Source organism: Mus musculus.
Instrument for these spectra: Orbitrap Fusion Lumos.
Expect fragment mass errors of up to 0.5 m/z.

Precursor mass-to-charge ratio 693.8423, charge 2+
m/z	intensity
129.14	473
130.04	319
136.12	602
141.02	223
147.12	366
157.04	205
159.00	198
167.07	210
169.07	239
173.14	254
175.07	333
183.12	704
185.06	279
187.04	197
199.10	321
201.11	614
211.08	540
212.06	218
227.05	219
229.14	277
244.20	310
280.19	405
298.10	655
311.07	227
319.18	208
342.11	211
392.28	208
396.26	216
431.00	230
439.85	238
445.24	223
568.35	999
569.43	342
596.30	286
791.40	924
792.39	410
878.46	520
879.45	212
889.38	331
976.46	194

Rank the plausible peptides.
LSPLSPGS[Phospho]PGPAAR - secure

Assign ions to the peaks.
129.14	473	unknown
130.04	319	unknown
136.12	602	unknown
141.02	223	unknown
147.12	366	unknown
157.04	205	y1-H2O
159.00	198	unknown
167.07	210	unknown
169.07	239	unknown
173.14	254	a2
175.07	333	y1
183.12	704	b2-H2O
185.06	279	unknown
187.04	197	unknown
199.10	321	unknown
201.11	614	b2
211.08	540	unknown
212.06	218	unknown
227.05	219	unknown
229.14	277	y2-NH3
244.20	310	unknown
280.19	405	b3-H2O
298.10	655	b3
311.07	227	unknown
319.18	208	y7-H3PO4^2
342.11	211	unknown
392.28	208	unknown
396.26	216	y4-H2O or y9-H3PO4^2
431.00	230	unknown
439.85	238	y10-H3PO4^2
445.24	223	y9^2
568.35	999	y6
569.43	342	y6 M+1
596.30	286	unknown
791.40	924	y9-H3PO4
792.39	410	unknown
878.46	520	y10-H3PO4
879.45	212	y10-H3PO4 M+1
889.38	331	y9
976.46	194	y10

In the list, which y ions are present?
y1, y6, y9 and y10.

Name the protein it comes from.
Zinc finger protein AEBP2 (Aebp2, Q9Z248), residues 17 to 30.

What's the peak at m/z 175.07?
Peak at m/z 175.07, assigned y1: the last residue (R), charge 1+.

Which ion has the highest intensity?
m/z 568.35, ion y6, the last 6 residues (PGPAAR), charge 1+.